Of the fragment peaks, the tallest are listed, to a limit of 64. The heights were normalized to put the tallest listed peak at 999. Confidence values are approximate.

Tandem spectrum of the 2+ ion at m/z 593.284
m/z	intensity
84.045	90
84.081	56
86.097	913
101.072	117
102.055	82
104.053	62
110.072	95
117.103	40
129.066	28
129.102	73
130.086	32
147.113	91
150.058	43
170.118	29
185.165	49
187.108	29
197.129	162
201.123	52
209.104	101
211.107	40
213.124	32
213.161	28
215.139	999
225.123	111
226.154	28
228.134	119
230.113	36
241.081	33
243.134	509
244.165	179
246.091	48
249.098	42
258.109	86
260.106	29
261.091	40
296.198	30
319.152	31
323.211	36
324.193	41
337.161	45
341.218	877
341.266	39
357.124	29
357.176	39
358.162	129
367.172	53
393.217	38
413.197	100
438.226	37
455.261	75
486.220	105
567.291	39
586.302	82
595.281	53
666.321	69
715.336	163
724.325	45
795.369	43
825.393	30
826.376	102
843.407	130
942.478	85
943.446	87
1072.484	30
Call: IEDLTQHAQM [confident, 98%]
Elemental formula: C49H80N14O18S
Calculated mass: 1184.5496 Da
Matched intensity: 54%
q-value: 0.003
Protein match: Nascent polypeptide-associated complex subunit alpha (icd-2, Q86S66)
Residues: 114-123
Observed mass: 1184.553 Da
Ions assigned:
84.045	90	imm(E-H2O)
84.081	56	unknown
86.097	913	imm(L/I)
101.072	117	imm(Q)
102.055	82	imm(E)
104.053	62	imm(M)
110.072	95	imm(H)
117.103	40	unknown
129.066	28	unknown
129.102	73	unknown
130.086	32	unknown
147.113	91	unknown
150.058	43	y1
170.118	29	unknown
185.165	49	unknown
187.108	29	unknown
197.129	162	unknown
201.123	52	unknown
209.104	101	int. HA
211.107	40	unknown
213.124	32	unknown
213.161	28	unknown
215.139	999	a2
225.123	111	b2-H2O
226.154	28	unknown
228.134	119	unknown
230.113	36	int. TQ
241.081	33	unknown
243.134	509	b2
244.165	179	unknown
246.091	48	unknown
249.098	42	unknown
258.109	86	unknown
260.106	29	y2-H2O
261.091	40	y2-NH3
296.198	30	unknown
319.152	31	unknown
323.211	36	unknown
324.193	41	unknown
337.161	45	int. QHA
341.218	877	unknown
341.266	39	unknown
357.124	29	unknown
357.176	39	unknown
358.162	129	b3
367.172	53	int. TQH
393.217	38	unknown
413.197	100	unknown
438.226	37	unknown
455.261	75	unknown
486.220	105	y4
567.291	39	unknown
586.302	82	unknown
595.281	53	unknown
666.321	69	unknown
715.336	163	y6
724.325	45	unknown
795.369	43	unknown
825.393	30	unknown
826.376	102	unknown
843.407	130	unknown
942.478	85	unknown
943.446	87	y8
1072.484	30	y9

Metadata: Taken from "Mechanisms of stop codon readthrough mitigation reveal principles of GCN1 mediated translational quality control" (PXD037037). Species listed for the study: Caenorhabditis elegans and Homo sapiens. Proteolytic enzyme: trypsin. Tandem mass spectra were obtained on Q Exactive HF by means of HCD fragmentation.